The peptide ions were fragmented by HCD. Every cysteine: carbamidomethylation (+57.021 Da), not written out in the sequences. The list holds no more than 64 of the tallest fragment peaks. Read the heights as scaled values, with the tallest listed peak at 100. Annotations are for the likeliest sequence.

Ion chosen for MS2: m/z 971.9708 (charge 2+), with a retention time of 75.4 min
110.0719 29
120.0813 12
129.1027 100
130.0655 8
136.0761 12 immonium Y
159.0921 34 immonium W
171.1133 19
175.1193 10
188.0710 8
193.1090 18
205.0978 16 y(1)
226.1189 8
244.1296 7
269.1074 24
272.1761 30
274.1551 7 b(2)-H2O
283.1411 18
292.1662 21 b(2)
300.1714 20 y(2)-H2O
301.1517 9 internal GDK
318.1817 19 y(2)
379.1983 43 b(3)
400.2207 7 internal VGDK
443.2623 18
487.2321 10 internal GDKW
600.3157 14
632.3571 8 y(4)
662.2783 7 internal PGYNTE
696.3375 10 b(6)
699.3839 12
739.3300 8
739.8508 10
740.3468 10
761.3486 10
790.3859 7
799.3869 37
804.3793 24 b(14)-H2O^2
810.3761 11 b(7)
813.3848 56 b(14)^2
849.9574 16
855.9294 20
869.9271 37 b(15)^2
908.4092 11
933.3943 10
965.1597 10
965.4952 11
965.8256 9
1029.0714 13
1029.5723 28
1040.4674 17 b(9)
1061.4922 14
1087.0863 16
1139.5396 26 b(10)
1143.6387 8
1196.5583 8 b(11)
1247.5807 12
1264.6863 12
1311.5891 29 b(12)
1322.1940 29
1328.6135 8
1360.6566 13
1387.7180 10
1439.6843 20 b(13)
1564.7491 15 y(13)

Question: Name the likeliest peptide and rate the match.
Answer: KYSPGYNTEVGDKWIW
Assignment confidence: firm